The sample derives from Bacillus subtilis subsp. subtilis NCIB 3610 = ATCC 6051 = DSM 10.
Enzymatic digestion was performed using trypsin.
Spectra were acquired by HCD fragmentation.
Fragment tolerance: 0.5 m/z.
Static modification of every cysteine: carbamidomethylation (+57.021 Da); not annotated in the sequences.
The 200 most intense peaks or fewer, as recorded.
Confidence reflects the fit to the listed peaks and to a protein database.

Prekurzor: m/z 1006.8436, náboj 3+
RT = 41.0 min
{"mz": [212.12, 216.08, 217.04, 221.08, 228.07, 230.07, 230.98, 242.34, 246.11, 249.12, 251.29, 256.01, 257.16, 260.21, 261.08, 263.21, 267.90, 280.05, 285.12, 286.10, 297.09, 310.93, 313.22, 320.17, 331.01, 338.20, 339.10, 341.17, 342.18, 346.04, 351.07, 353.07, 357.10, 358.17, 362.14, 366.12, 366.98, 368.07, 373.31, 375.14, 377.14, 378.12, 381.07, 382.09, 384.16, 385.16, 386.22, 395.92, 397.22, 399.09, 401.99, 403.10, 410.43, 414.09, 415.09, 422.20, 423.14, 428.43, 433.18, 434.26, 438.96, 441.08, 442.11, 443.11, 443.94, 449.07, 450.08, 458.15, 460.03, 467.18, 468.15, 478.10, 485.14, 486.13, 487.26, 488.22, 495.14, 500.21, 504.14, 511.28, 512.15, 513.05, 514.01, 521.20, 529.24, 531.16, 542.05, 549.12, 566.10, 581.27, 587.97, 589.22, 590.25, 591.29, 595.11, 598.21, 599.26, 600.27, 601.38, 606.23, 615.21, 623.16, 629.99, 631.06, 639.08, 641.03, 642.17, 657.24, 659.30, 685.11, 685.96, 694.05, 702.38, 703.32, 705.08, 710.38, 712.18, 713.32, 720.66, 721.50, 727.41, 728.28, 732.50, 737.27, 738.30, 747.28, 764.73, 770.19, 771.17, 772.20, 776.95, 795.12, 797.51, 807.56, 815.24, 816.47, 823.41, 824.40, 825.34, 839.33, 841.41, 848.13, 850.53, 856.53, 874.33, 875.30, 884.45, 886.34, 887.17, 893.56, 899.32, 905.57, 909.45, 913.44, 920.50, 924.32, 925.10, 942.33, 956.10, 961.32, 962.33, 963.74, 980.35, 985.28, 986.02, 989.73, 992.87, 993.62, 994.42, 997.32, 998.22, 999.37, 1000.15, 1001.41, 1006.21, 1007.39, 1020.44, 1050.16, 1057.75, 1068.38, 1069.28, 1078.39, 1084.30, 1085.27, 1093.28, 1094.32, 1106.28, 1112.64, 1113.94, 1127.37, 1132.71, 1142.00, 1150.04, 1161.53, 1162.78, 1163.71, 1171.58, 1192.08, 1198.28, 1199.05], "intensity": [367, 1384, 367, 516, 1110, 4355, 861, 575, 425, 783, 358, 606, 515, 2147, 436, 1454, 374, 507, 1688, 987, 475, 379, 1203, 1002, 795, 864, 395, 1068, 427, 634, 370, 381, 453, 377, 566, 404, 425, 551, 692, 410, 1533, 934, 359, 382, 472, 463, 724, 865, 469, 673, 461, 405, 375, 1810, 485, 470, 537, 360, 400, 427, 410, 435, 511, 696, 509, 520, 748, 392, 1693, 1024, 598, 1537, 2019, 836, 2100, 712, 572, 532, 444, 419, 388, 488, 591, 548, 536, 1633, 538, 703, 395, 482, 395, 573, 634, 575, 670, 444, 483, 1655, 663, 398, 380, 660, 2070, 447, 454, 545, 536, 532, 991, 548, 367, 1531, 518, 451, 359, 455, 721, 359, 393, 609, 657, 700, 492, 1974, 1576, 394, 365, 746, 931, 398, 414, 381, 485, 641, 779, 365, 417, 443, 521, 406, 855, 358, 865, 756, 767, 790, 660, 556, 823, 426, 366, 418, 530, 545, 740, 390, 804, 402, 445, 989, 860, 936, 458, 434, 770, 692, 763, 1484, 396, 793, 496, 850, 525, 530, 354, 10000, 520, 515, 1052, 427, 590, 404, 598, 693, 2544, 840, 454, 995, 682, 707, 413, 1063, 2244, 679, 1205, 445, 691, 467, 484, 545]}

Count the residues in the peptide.
It contains 28 residues.

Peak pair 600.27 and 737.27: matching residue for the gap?
Peak-to-peak difference 137.00; matches histidine (H), residue mass 137.06.

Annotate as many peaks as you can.
230.07 is b3 | 260.21 is y2 | 373.31 is y3 | 377.14 is b4 | 460.03 is b5-H2O | 478.10 is b5 | 487.26 is y4 | 488.22 is y4 isotope | 531.16 is b6-H2O | 549.12 is b6 | 600.27 is y5 | 601.38 is y5 isotope | 606.23 is b7 | 629.99 is y11(2+) | 694.05 is y12(2+) | 737.27 is y6 | 874.33 is y7 | 1093.28 is y19(2+) | 1150.04 is y20(2+) | 1161.53 is y10

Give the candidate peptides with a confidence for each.
GGDM(ox)TAGDIAEHFNISKPSISHHLNILK (0.99)

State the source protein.
Transcriptional repressor SdpR (sdpR, O32242), residues 22 to 49.

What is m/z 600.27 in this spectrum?
The peak at m/z 600.27 is assigned to y5, which represents the last 5 residues (LNILK), charge 1+.